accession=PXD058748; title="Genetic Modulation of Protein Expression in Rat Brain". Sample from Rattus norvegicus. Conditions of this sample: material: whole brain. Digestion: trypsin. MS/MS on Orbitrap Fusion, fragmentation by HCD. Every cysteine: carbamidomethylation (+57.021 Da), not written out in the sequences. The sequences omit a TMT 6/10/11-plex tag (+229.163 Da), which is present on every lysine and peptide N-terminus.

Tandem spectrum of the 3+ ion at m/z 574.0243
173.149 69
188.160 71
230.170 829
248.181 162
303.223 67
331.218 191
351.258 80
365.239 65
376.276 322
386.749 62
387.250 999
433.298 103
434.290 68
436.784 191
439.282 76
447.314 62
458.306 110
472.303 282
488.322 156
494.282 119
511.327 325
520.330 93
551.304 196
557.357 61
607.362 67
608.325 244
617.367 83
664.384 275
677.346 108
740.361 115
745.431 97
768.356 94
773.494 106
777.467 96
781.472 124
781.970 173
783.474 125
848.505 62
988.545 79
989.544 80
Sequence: KADVALGSSGK - confident
Modifications: only the fixed ones; Calculated monoisotopic mass: 1719.0499 Da; Intensity explained: 52%; Cleavages seen: 8 of 10; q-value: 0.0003
Explained peaks:
y1	376.28
y2	433.30
y3	520.33
y4	607.36
y5	664.38
y6	777.47
y7	848.51
b3	773.49
b3++	387.25
b4++	436.78
b5++	472.30
b7++	557.36
cleaved tag	230.17